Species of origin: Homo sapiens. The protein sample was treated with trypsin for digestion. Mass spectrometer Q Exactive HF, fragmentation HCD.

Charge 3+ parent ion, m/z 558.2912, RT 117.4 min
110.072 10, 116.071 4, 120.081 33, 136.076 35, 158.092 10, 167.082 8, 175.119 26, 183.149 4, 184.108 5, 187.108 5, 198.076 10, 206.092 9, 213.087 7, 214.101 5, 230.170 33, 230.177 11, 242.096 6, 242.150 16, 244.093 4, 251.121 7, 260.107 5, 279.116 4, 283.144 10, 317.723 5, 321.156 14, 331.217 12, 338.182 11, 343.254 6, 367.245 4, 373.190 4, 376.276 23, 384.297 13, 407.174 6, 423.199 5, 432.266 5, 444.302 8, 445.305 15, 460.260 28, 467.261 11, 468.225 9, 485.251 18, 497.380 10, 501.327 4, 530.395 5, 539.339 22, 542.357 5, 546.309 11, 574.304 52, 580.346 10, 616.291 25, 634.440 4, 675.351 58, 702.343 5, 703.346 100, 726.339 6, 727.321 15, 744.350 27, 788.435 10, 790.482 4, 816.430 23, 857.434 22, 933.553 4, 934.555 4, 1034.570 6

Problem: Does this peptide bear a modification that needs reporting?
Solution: Yes. Reportable: a TMT 6/10/11-plex tag on the N-terminus.

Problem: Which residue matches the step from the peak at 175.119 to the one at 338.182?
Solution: Peak-to-peak difference 163.063; matches tyrosine (Y), residue mass 163.063.

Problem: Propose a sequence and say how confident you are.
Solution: (tmt)-TENELLQMFYR (near certain)

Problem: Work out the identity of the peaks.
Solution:
703.346 → b4
675.351 → a4
574.304 → b3
136.076 → imm(Y)
120.081 → imm(F)
230.170 → intact tag
460.260 → b2
744.350 → y5
175.119 → y1
616.291 → y4
816.430 → b5
857.434 → y6
485.251 → y3
242.150 → int(LQ)
727.321 → y5-NH3
321.156 → y2-NH3
331.217 → b1
546.309 → a3
338.182 → y2
788.435 → a5
158.092 → y1-NH3
468.225 → y3-NH3
251.121 → int(MF-CO)
407.174 → int(QMF)
432.266 → a2
260.107 → int(QM)
279.116 → int(MF)
244.093 → int(EN)
373.190 → int(LQM)

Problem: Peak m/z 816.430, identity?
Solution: The m/z 816.430 peak is b5, meaning the first 5 residues (TENEL), charge 1+.

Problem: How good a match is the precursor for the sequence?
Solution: Error in ppm: +1.5 (calculated m/z 558.2904).

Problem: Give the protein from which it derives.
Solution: Coronin-2A (CORO2A, Q92828), residues 479 to 489.

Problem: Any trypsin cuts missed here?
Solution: No, none.